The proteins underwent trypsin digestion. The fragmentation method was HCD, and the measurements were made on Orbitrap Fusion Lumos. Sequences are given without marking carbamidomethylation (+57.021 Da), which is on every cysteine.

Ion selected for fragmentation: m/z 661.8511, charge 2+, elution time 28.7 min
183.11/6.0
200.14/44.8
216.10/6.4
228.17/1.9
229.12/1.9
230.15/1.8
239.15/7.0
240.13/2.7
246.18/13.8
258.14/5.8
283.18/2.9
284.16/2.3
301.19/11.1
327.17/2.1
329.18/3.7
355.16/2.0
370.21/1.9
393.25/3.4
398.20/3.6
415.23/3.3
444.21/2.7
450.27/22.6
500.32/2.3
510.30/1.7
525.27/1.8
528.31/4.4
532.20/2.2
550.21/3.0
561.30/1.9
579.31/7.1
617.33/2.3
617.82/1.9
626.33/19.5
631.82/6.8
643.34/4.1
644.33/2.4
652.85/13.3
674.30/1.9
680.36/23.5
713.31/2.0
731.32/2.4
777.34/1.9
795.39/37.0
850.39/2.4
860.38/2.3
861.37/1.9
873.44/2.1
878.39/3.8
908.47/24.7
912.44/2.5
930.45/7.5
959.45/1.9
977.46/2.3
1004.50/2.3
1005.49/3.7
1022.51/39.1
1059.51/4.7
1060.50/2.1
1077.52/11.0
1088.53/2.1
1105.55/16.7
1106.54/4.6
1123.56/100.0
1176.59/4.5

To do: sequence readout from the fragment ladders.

Neutral precursor mass: 1321.688 Da, from m/z 661.8511 at charge 2+.

Start at 19.018 (water plus a proton) and follow the y series from the C-terminus:
y2 246.18: +227.16 = a gap, perhaps K + V
y3 393.25: +147.07 = F
y4 450.27: +57.02 = G
y5 579.31: +129.04 = E
y6 680.36: +101.05 = T
y7 795.39: +115.03 = D
y8 908.47: +113.08 = L/I
y9 1022.51: +114.04 = N
y10 1123.56: +101.05 = T
From the final y ion to the full peptide (MH+): 199.13 = a gap, perhaps A + K

b ladder, starting at 1.007 for a proton, read from the N-terminus:
b2 200.14: +199.13 = a gap, perhaps A + K
b3 301.19: +101.05 = T
b4 415.23: +114.04 = N
b5 528.31: +113.08 = L/I
b6 643.34: +115.03 = D
b8 873.44: +230.10 = a gap, perhaps E + T, or M + V
b9 930.45: +57.01 = G
b10 1077.52: +147.07 = F
b11 1176.59: +99.07 = V
Delta mass, final b ion to full peptide (MH+ minus water): 128.09 = K

Result: <gap 199.13>TNLDTEGFVK, incomplete where a mass is shown. Each L may be isoleucine.

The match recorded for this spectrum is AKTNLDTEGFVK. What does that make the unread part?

199.13 = AK (calculated 199.132)
The whole peptide comes to 1321.688 Da, against 1321.688 measured.

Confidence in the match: confident
Fragment matches: y10 (1123.56); b2 (200.14); y9 (1022.51); y7 (795.39); y8 (908.47); y6 (680.36); y4 (450.27); y11++ (626.33); y10-H2O (1105.55); y2 (246.18); precursor-H2O++ (652.85); b3 (301.19); b10 (1077.52); b9 (930.45); y5 (579.31); int TN (216.10); b2-NH3 (183.11); b10-H2O (1059.51); y10-NH3 (1106.54); b11 (1176.59); b5 (528.31); b6 (643.34); int TNL (329.18); y9-NH3 (1005.49); y3 (393.25); b4 (415.23); b3-H2O (283.18); int TNLD (444.21); b9-H2O (912.44); y11-H2O++ (617.33); a5 (500.32); b3-NH3 (284.16); y9-H2O (1004.50); b8 (873.44); b10-NH3 (1060.50); y11-NH3++ (617.82); int LD (229.12); y2-H2O (228.17); y5-H2O (561.30); int KT (230.15); b5-H2O (510.30)